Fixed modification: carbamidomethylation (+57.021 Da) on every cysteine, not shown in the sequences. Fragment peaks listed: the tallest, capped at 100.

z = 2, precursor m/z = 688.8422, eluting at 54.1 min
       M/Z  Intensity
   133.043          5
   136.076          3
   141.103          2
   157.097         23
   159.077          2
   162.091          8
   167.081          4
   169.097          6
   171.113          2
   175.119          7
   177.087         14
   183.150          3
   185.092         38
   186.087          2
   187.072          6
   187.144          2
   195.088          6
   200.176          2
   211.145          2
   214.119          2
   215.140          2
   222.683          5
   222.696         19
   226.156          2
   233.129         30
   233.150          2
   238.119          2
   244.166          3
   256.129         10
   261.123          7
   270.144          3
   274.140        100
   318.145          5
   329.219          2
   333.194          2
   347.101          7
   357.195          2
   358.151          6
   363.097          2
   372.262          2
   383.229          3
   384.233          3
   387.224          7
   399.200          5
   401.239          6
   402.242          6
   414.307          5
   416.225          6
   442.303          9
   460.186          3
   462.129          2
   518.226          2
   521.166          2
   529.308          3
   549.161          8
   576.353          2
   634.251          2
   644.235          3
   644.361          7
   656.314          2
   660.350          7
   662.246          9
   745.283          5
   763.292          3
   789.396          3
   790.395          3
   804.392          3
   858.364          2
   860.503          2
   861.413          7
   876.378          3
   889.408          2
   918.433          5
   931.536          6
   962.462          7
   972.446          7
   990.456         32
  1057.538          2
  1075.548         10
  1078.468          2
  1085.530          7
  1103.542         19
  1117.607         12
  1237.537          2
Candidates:
* KVTISDCGELPSA - 99%
Mods: only the fixed ones; Molecular formula: C57H97N15O22S; Share of listed intensity explained: 47%; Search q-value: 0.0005; From protein: Peptidyl-prolyl cis-trans isomerase (KK1_008268, A0A151U8E3); Residues: 96-108; Species: Cajanus cajan; Measured neutral mass: 1375.670 Da
Annotation: 274.140 y3 | 990.456 b9 | 1103.542 b10 | 177.087 y2 | 256.129 y3-H2O | 1075.548 a10 | 442.303 b4 | 962.462 a9 | 347.101 int. CGE | 644.361 b6 | 1085.530 b10-H2O | 861.413 b8 | 972.446 b9-H2O | 387.224 y4 | 401.239 int. VTIS | 414.307 a4 | 133.043 Imm-C(cam) | 804.392 b7 | 460.186 int. CGEL | 363.097 int. SDC | 159.077 y2-H2O | 329.219 b3 | 200.176 a2 | 462.129 int. DCGE | 211.145 b2-NH3

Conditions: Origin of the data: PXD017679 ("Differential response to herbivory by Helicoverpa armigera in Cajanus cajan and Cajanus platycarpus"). The sample is from Cajanus cajan. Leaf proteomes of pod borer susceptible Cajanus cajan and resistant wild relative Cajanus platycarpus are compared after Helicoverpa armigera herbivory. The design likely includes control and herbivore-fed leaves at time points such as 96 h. enzyme=trypsin. Mass spectrometer used: Q Exactive HF.